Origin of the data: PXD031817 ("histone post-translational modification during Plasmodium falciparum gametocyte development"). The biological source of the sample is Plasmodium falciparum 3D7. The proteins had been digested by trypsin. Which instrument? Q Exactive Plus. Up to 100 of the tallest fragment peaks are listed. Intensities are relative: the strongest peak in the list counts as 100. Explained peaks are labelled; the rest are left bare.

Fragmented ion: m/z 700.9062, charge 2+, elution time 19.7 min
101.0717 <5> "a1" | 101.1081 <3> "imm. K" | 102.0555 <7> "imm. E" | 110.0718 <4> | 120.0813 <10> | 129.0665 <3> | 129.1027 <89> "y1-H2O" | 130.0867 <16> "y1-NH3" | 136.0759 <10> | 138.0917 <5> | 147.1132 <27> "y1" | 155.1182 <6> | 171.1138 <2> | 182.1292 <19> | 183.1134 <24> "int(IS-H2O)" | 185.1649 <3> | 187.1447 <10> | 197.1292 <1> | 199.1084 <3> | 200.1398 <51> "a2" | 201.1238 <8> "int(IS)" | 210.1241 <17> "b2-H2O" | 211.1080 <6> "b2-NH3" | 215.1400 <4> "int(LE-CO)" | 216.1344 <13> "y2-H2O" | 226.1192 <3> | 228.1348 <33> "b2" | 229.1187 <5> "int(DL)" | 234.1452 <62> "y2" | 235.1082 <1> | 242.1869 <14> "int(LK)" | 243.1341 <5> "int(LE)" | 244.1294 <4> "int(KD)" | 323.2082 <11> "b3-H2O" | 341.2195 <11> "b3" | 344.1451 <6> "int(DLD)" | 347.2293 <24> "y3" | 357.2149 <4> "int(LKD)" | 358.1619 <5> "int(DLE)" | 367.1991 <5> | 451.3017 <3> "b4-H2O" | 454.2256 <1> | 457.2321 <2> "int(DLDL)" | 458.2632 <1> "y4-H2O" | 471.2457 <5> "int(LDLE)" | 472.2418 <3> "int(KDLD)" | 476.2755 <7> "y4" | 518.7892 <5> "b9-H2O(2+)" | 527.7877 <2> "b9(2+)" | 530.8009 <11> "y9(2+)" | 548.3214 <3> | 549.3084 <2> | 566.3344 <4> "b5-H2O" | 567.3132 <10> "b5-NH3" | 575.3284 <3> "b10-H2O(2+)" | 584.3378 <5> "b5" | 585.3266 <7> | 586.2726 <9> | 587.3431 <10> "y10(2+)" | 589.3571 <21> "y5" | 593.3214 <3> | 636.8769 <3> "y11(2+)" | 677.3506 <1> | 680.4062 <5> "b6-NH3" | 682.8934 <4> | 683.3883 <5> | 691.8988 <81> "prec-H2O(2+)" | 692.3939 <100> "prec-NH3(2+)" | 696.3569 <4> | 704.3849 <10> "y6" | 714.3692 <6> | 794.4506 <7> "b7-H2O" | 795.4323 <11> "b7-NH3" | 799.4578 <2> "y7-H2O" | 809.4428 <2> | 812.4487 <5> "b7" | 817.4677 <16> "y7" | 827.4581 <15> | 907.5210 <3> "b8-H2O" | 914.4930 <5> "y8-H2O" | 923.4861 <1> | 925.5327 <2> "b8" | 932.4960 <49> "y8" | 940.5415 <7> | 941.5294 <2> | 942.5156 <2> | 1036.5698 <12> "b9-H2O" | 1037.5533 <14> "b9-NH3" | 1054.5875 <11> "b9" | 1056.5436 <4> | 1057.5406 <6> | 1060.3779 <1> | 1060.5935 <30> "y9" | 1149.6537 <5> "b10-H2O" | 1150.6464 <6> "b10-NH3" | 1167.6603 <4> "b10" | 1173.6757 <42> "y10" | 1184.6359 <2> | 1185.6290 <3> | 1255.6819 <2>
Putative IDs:
* QVLKDLDLEISK - very high, 99%
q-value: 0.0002
Taxon: Plasmodium falciparum
Residues the ladder does not order: none